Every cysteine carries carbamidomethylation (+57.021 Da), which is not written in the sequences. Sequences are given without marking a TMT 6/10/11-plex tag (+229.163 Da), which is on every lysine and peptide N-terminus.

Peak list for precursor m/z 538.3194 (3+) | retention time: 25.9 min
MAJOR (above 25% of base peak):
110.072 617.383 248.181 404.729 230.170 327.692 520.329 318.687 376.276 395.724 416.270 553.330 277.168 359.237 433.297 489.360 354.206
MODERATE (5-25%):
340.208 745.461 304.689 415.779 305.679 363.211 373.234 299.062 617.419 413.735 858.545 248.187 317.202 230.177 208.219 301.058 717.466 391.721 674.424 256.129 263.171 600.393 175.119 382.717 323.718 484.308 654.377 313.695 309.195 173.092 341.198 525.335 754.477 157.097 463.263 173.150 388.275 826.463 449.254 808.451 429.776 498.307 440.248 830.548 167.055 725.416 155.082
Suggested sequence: SVHTATAVPSGK (confidence 99%)
Elemental formula: C65[13C]8H123N17[15N]2O21 | Mass error: +0.8 ppm | Cleavages seen: 11 of 11 | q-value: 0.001
Peak annotations: 110.072 imm H | 617.383 y4 | 404.729 b6-18^2 | 230.170 cleaved tag | 327.692 b4^2 | 520.329 y3 | 318.687 b4-18^2 | 376.276 y1 | 416.270 b2 | 553.330 b3 | 277.168 b3^2 | 433.297 y2 | 354.206 b5-18^2 | 363.211 b5^2 | 413.735 b6^2 | 317.202 b1 | 654.377 b4 | 309.195 y4^2 | 173.092 internal-TA | 525.335 a3 | 388.275 a2 | 826.463 b6 | 449.254 b7^2 | 808.451 b6-18 | 440.248 b7-18^2 | 725.416 b5 | 155.082 internal-TA-18

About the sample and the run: Taxon: Homo sapiens. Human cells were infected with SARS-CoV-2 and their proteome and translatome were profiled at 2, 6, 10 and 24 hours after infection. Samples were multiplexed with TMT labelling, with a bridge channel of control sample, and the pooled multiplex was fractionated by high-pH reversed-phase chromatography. Experimental condition: run type: fraction series; material: cells; fraction: 8. Proteins were proteolysed with trypsin. Fragment spectra were generated by HCD and measured on Q Exactive HF.